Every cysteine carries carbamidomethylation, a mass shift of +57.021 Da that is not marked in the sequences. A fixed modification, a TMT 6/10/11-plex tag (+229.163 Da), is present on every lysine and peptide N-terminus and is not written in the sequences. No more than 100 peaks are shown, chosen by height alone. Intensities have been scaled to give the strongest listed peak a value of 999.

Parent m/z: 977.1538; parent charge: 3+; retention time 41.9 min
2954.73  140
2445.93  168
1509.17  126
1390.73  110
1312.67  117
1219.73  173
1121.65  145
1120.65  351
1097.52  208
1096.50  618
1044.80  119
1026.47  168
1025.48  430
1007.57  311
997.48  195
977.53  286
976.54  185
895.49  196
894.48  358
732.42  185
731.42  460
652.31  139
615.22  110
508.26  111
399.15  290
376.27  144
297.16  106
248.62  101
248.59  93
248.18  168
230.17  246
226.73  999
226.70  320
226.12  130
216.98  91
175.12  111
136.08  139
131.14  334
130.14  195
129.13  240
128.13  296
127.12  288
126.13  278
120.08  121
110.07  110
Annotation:
  175.12 y1
  731.42 y6
  894.48 y7
  1007.57 y8
  1120.65 y9
  1219.73 y10
  508.26 b2
  652.31 b4
  1025.48 b8
  1096.50 b9
  997.48 a8
  226.12 internal-PQ
  297.16 internal-QAP
  399.15 internal-PGED
  615.22 internal-PGEDSE
  120.08 imm F
  136.08 imm Y
  230.17 whole tag
  126.13 reporter
  127.12 reporter
  128.13 reporter
  129.13 reporter
  130.14 reporter
  131.14 reporter
  732.42 y6 iso1
  895.49 y7 iso1
  1026.47 b8 iso1
  1097.52 b9 iso1
  1121.65 y9 iso1
Leading candidate: YDGSSTGQAPGEDSEVILYPQAIFR [90%]
Molecular formula: C127[13C]4H198N31[15N]O44
Error: +1.8 ppm
Share of listed intensity explained: 68%
Cleavages seen: 10 of 24
Precursor neutral mass: 2928.440 Da

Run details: The sample comes from Arabidopsis thaliana. Recorded for this sample: material: whole seedlings. Digestion was done with trypsin. Spectra were recorded on Q Exactive using HCD fragmentation.